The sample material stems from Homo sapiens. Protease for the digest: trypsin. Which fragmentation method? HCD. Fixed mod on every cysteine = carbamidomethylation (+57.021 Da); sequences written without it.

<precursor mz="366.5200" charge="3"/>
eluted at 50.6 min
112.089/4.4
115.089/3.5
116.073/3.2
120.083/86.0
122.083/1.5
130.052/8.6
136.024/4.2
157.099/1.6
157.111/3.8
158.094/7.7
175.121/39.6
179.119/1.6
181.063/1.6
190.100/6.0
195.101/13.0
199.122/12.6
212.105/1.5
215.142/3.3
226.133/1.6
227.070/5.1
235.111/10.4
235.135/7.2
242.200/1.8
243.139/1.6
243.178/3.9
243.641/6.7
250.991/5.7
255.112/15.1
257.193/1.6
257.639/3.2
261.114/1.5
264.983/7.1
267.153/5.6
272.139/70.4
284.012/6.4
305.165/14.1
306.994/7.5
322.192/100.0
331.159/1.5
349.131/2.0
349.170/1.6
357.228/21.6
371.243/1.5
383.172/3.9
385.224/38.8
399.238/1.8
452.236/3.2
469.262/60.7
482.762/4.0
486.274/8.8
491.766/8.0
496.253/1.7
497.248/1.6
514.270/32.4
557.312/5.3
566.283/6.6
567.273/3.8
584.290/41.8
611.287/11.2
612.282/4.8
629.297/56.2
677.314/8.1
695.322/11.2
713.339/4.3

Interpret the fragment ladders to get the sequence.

Precursor m/z 366.5200, charge 3+, neutral mass 1096.538 Da.

y ladder from the C-terminus, baseline water + proton = 19.018:
y1 175.121: +156.103 = R
y2 322.192: +147.071 = F
y3 469.262: +147.070 = F
y4 584.290: +115.028 = D
y5 713.339: +129.049 = E
Taking the last y ion from MH+ leaves 384.21 = unidentified residues

b series, read from the N-terminus, beginning at a proton (1.007):
b2 272.139: +271.132 = a gap that may be D + R (this step gives no order)
b3 385.224: +113.085 = L/I
b4 514.270: +129.046 = E
b5 629.297: +115.027 = D
Delta mass, final b ion to full peptide (MH+ minus water): 450.24 = unidentified residues

So far the sequence reads [gap 271.132]LEDFFR, with masses in place of the unread parts. L = Leu or Ile.

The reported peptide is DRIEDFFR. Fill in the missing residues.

271.132 = DR (calculated 271.128)
Calculated mass 1096.530 Da; observed 1096.538 Da.

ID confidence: firm
Identified fragments: [(112.089, "imm(R-NH3)"), (120.083, "imm(F)"), (157.111, "y1-H2O"), (158.094, "y1-NH3"), (175.121, "y1"), (215.142, "internal-IE-CO"), (235.135, "y3++"), (243.139, "internal-IE"), (255.112, "b2-NH3"), (257.639, "b4++"), (272.139, "b2"), (305.165, "y2-NH3"), (322.192, "y2"), (357.228, "a3"), (385.224, "b3"), (399.238, "internal-RIE"), (452.236, "y3-NH3"), (469.262, "y3"), (482.762, "y7-H2O++"), (486.274, "a4"), (491.766, "y7++"), (496.253, "b4-H2O"), (497.248, "b4-NH3"), (514.270, "b4"), (566.283, "y4-H2O"), (584.290, "y4"), (611.287, "b5-H2O"), (629.297, "b5"), (695.322, "y5-H2O"), (713.339, "y5")]